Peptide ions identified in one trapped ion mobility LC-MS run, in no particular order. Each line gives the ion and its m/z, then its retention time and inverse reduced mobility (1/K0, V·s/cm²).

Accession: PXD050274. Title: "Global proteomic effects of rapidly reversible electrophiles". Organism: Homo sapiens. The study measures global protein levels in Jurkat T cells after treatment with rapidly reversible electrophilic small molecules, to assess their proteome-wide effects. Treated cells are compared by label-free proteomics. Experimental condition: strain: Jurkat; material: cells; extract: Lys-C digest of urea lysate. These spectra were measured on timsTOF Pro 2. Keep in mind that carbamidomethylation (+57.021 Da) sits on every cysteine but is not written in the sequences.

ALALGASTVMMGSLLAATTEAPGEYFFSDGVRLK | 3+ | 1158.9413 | 55.3 min | 1.265
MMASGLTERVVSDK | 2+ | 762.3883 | 26.3 min | 1.082
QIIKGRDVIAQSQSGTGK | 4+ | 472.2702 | 19.1 min | 0.817
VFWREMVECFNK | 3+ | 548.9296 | 37.2 min | 0.797
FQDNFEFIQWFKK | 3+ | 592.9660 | 43.8 min | 0.854
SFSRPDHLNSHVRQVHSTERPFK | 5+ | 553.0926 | 18.9 min | 0.859
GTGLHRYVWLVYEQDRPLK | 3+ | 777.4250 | 32.0 min | 1.011
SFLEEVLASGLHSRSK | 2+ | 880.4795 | 39.1 min | 1.203
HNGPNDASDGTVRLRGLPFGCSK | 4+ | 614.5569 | 27.7 min | 0.896
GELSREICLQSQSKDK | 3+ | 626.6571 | 21.7 min | 0.880
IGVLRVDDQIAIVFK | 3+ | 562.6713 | 41.3 min | 0.794
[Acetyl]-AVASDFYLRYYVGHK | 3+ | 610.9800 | 38.8 min | 0.871
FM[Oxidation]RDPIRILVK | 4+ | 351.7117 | 27.7 min | 0.729
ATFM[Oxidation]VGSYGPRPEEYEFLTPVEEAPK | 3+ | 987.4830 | 39.4 min | 0.986
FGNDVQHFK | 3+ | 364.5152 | 20.4 min | 0.710
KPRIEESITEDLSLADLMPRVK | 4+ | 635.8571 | 39.9 min | 0.931
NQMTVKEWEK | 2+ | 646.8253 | 22.0 min | 0.975
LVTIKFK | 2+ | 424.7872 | 26.5 min | 0.798
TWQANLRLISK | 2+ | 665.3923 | 31.2 min | 0.983
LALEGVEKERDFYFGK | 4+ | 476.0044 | 32.6 min | 0.826
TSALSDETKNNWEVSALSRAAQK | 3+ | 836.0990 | 30.0 min | 1.068
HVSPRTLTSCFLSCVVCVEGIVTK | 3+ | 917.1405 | 45.7 min | 1.025
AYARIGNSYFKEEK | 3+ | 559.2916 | 22.6 min | 0.868
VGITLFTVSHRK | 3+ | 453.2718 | 28.6 min | 0.744
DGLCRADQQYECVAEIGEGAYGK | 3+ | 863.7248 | 32.7 min | 1.042
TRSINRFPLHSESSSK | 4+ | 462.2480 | 17.9 min | 0.832
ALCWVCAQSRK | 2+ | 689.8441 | 24.9 min | 1.014
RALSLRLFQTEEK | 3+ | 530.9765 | 29.2 min | 0.860
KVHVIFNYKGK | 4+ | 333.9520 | 19.8 min | 0.710
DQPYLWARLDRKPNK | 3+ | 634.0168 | 27.8 min | 0.876
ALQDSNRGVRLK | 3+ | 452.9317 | 17.0 min | 0.765
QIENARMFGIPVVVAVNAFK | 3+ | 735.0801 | 45.9 min | 1.044
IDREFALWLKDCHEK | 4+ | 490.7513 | 30.1 min | 0.753
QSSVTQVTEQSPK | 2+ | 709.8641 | 19.2 min | 0.999
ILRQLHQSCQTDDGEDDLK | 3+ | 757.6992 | 20.5 min | 0.933